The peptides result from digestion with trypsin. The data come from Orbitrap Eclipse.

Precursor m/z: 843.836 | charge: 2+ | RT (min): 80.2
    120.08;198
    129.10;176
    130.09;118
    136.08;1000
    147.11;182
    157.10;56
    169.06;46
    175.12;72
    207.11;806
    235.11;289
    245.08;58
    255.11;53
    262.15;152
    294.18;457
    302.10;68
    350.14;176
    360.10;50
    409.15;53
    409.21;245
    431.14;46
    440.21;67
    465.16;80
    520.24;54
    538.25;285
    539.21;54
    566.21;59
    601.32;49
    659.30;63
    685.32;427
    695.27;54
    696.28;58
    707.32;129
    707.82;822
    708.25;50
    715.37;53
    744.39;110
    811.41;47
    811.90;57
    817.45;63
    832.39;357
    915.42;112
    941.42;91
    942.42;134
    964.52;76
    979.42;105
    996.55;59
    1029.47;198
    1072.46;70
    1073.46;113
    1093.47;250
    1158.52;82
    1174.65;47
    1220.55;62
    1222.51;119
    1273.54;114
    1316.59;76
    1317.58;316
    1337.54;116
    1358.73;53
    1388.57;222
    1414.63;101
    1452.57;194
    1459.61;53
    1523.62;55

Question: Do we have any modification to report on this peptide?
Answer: Yes. To report: oxidation on M7.

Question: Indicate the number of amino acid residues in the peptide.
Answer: The peptide has 13 residues.

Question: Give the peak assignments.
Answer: {"147.11": "y1", "294.18": "y2", "409.21": "y3", "538.25": "y4", "685.32": "y5", "832.39": "y6", "979.42": "y7", "1093.47": "y8", "1222.51": "y9", "1337.54": "y10", "1452.57": "y11", "235.11": "b2", "350.14": "b3", "465.16": "b4", "708.25": "b6", "129.10": "y1-H2O", "130.09": "y1-NH3", "520.24": "y4-H2O", "915.42": "y7-CH4SO", "1029.47": "y8-CH4SO", "1273.54": "y10-CH4SO", "1388.57": "y11-CH4SO", "1459.61": "y12-CH4SO", "207.11": "a2", "245.08": "int DE", "302.10": "int ADD", "360.10": "int DDE", "409.15": "int NM(ox)F", "431.14": "int ADDE", "120.08": "imm F", "136.08": "imm Y"}

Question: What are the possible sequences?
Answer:
- YADDENM(ox)FFEDFK, probability 99%

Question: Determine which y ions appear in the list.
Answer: y1, y2, y3, y4, y5, y6, y7, y8, y9, y10 and y11.